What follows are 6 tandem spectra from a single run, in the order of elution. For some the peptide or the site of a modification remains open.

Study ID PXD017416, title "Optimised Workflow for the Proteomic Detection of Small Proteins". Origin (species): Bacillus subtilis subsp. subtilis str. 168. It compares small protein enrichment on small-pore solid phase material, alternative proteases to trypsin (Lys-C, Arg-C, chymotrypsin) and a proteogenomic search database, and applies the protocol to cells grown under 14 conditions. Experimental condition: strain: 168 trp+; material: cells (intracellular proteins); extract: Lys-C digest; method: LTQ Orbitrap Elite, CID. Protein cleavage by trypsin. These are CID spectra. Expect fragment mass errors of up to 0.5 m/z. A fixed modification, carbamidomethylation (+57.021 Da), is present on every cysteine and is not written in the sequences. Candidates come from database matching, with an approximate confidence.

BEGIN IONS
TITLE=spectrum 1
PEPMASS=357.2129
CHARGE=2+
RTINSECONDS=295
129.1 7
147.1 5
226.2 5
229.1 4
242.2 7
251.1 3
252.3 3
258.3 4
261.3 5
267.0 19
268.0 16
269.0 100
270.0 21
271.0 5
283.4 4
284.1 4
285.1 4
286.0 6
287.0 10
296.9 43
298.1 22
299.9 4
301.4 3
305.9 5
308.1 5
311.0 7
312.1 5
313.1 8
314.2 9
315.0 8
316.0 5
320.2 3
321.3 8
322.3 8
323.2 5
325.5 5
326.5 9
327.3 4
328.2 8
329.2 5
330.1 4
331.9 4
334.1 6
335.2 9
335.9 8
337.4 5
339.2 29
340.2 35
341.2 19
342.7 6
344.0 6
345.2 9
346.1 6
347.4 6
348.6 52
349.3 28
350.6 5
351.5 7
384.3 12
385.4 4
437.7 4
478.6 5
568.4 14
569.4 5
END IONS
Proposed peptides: none found

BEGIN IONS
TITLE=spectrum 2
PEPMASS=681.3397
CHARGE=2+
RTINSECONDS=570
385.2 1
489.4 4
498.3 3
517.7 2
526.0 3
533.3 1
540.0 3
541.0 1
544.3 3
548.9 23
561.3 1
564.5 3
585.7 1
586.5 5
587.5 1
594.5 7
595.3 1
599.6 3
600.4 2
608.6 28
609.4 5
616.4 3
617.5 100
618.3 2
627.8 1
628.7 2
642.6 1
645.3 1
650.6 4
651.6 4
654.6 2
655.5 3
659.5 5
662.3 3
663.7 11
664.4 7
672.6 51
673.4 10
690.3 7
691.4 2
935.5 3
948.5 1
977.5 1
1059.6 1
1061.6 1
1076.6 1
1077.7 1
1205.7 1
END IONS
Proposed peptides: unknown

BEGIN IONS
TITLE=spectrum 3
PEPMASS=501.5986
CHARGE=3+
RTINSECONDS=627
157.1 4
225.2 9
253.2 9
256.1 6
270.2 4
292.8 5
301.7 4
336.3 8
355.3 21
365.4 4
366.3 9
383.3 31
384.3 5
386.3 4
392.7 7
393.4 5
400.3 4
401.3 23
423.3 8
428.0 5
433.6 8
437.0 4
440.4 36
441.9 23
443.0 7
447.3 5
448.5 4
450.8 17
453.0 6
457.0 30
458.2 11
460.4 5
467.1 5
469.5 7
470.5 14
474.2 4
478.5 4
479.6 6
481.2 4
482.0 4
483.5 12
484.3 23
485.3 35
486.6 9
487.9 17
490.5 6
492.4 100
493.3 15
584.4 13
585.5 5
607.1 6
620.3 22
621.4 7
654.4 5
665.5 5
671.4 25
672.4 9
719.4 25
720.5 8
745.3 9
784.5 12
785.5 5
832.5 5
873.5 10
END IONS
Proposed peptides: unassigned

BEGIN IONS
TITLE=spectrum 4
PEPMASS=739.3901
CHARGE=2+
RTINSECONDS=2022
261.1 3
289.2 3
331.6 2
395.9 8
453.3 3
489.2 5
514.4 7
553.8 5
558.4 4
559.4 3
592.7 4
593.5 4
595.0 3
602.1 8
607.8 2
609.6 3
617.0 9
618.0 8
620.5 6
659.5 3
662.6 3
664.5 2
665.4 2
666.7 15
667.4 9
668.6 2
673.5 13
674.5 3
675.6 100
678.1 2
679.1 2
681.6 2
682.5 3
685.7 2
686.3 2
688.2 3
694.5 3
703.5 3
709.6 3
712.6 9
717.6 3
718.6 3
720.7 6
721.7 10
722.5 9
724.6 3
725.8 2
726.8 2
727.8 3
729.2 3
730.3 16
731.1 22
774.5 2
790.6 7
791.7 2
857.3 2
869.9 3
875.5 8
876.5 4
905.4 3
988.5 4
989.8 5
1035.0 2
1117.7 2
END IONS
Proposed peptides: unassigned

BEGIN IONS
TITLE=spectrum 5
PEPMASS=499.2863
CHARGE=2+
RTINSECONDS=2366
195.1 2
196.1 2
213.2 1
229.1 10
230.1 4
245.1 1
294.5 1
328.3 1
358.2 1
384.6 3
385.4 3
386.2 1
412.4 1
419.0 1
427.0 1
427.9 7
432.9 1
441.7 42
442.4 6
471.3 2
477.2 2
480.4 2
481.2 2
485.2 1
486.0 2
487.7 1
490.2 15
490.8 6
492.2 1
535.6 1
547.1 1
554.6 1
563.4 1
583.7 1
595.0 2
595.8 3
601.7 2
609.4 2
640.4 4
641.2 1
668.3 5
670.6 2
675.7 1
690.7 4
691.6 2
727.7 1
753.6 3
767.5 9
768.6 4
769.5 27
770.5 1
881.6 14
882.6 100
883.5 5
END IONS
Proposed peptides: none found

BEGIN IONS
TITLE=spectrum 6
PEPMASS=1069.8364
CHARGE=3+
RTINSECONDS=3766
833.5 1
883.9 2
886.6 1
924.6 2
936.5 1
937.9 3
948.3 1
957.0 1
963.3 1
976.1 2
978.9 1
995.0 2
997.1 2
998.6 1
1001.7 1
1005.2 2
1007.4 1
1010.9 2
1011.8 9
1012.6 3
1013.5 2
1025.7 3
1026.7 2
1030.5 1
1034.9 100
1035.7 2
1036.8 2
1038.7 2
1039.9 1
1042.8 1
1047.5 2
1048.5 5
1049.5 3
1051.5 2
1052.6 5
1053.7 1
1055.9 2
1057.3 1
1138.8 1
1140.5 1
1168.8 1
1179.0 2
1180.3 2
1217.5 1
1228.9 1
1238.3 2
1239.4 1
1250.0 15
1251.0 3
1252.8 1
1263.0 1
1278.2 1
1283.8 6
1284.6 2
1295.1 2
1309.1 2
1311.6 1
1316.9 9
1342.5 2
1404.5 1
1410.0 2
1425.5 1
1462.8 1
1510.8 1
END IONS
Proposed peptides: not identified